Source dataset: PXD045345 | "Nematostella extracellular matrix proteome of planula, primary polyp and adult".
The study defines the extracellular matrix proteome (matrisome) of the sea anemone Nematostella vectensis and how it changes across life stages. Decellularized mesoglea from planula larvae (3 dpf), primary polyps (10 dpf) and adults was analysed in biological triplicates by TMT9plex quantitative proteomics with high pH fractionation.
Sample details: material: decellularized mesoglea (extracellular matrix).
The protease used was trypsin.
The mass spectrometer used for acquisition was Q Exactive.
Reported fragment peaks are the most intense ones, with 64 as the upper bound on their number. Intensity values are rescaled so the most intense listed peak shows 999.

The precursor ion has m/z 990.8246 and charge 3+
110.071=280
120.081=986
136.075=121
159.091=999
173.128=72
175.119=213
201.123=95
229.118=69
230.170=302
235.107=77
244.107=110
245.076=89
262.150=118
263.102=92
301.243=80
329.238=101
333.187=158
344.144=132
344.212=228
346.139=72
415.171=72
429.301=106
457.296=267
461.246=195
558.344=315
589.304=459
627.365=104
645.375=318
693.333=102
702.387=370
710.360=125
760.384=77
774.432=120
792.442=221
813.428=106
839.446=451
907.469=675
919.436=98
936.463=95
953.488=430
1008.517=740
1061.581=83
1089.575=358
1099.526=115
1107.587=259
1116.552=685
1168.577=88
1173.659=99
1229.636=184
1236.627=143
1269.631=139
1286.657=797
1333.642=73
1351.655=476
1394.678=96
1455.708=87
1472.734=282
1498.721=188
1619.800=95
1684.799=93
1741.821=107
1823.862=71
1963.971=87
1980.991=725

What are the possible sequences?
[+229.1629]-NITSFDTVEDFWGIYNHIQQASR (99%)

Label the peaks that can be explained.
immonium W: 159.091
immonium F: 120.081
y11: 1286.657
b7: 1008.517
y9: 1116.552
b6: 907.469
b10: 1351.655
y5: 589.304
y7: 839.446
y8: 953.488
y6: 702.387
b8-18: 1089.575
b4: 645.375
b3: 558.344
whole tag: 230.170
y12: 1472.734
immonium H: 110.071
b2: 457.296
b8: 1107.587
b1: 344.212
b5: 792.442
y1: 175.119
y4: 461.246
b11: 1498.721
y10: 1229.636
y3: 333.187
b9: 1236.627
y11-17: 1269.631
int VED: 344.144
immonium Y: 136.075
b5-18: 774.432
y2: 262.150
y9-17: 1099.526
int WG: 244.107
b13: 1741.821
a2: 429.301
b4-18: 627.365
y13: 1619.800
int TV: 201.123
y8-17: 936.463
b12: 1684.799
int FD: 263.102
int ED: 245.076
y12-17: 1455.708
int SF: 235.107
b10-18: 1333.642
int YNH: 415.171
int TV-28: 173.128
int VE: 229.118

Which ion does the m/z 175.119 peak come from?
The peak at m/z 175.119 belongs to y1, i.e. the last residue (R), charge 1+.

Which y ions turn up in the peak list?
y1, y2, y3, y4, y5, y6, y7, y8, y9, y10, y11, y12 and y13.

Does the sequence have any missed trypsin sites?
None present.